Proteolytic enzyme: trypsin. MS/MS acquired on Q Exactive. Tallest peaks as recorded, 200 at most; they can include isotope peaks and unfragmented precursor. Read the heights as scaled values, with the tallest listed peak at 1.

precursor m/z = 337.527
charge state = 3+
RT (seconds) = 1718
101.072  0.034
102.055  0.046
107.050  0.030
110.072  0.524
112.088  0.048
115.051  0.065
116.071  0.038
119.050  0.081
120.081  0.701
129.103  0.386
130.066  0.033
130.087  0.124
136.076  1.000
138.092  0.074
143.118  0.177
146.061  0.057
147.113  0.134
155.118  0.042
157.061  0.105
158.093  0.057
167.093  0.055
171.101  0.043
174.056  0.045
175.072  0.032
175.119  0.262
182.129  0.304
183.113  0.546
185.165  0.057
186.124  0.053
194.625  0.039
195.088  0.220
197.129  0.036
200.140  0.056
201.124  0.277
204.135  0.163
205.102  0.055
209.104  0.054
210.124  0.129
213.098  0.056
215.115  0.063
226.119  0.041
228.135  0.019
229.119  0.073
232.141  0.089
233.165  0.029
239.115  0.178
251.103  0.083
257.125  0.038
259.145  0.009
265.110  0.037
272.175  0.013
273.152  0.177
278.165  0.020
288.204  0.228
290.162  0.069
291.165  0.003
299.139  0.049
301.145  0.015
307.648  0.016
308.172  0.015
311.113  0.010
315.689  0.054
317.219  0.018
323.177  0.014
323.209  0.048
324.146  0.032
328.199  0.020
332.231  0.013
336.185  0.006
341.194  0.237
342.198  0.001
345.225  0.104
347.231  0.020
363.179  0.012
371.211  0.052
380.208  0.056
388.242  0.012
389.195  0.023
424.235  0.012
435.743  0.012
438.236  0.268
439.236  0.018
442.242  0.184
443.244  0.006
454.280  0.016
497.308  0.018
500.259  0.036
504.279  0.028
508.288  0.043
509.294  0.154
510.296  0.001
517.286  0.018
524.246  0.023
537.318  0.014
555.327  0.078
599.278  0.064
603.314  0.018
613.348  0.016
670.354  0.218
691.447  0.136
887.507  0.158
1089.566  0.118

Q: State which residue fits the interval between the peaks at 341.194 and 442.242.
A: The interval measures 101.048 and matches threonine (T), residue mass 101.048.

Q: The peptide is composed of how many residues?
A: 9 amino acid residues.

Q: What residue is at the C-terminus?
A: Lysine (K).

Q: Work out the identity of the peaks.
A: 147.113 = y1 +K | 204.135 = y2 +G | 341.194 = y3 +H | 171.101 = y3++ | 442.242 = y4 +T | 555.327 = y5 +L | 278.165 = y5++ | 670.354 = y6 +D | 228.135 = b2 +QV | 129.103 = y1-H2O | 130.087 = y1-NH3 | 186.124 = y2-H2O | 424.235 = y4-H2O | 537.318 = y5-H2O | 210.124 = b2-H2O | 323.209 = b3-H2O | 438.236 = b4-H2O | 101.072 = a1 | 200.140 = a2 | 110.072 = H immonium | 342.198 = y3 M+1 | 439.236 = b4-H2O M+1 | 443.244 = y4 M+1

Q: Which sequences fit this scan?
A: QVLDLTHGK (prob. 99%)

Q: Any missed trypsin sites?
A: None were missed.

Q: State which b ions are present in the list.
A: b2.

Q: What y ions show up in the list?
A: y1, y2, y3, y4, y5 and y6.

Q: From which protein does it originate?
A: NADP-dependent alcohol dehydrogenase (HMPREF9195_02200, A0AA87TDY3, Treponema medium), residues 172 to 180; number of other genes with the same peptide: 1.